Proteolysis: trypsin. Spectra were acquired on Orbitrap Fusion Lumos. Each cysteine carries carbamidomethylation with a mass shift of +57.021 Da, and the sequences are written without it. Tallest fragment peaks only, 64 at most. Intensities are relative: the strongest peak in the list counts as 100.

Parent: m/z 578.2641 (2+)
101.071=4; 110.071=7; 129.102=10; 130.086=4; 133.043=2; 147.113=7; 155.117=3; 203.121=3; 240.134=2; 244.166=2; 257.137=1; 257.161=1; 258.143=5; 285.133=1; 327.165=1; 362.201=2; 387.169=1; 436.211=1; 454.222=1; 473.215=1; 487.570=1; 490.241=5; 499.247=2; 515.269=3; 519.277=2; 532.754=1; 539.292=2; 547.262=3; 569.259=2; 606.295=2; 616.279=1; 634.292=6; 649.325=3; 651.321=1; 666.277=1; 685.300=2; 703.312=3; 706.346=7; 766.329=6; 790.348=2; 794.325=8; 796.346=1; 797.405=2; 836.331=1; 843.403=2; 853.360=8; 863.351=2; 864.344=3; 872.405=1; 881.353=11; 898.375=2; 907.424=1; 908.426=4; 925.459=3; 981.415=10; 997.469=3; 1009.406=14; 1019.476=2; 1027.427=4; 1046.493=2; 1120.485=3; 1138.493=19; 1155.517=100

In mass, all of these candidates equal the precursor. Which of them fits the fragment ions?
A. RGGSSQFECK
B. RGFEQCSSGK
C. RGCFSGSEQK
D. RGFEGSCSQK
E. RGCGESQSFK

The answer is D. Looking at matched b and y ions, we get 2 for A, 4 for B, 3 for C, 9 for D and 2 for E.

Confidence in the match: 99%
Peaks accounted for: [(147.113, "y1"), (362.201, "y3"), (666.277, "y6"), (490.241, "b4"), (547.262, "b5"), (634.292, "b6"), (794.325, "b7"), (881.353, "b8"), (1009.406, "b9"), (129.102, "y1-18"), (130.086, "y1-17"), (257.161, "y2-18"), (258.143, "y2-17"), (981.415, "y9-18"), (473.215, "b4-17"), (616.279, "b6-18"), (863.351, "b8-18"), (864.344, "b8-17"), (606.295, "a6"), (766.329, "a7"), (853.360, "a8"), (569.259, "prec-18(2+)"), (1155.517, "prec"), (101.071, "Imm-Q"), (133.043, "Imm-C(cam)")]